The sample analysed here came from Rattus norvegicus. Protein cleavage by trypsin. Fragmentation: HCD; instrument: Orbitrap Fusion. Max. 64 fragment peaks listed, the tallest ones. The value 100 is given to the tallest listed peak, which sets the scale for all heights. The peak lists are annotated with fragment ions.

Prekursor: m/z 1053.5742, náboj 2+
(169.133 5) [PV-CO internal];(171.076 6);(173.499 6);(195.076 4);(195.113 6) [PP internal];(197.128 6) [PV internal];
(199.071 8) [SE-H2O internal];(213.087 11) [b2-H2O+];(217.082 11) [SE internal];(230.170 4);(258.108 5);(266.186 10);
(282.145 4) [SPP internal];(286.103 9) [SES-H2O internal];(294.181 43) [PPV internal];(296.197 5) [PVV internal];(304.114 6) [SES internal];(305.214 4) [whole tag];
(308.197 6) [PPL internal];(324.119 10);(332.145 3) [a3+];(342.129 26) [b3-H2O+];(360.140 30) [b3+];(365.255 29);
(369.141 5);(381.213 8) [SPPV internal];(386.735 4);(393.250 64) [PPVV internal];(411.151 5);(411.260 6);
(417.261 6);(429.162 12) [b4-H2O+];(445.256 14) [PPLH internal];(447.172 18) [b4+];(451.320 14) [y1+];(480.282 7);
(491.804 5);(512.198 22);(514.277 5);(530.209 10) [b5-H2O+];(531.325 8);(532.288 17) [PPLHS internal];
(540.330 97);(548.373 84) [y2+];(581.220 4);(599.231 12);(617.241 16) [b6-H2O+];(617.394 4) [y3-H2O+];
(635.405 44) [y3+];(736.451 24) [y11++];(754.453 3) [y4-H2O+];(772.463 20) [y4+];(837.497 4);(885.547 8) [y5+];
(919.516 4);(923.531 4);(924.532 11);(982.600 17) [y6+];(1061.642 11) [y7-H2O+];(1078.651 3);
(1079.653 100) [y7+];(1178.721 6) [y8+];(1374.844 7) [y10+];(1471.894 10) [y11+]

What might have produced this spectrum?
1. [Acetyl]-TSESTSPPVVPPLHSPK[TMTpro] (confidence 99%)

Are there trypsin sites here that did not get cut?
None were missed.

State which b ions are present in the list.
b3 and b4.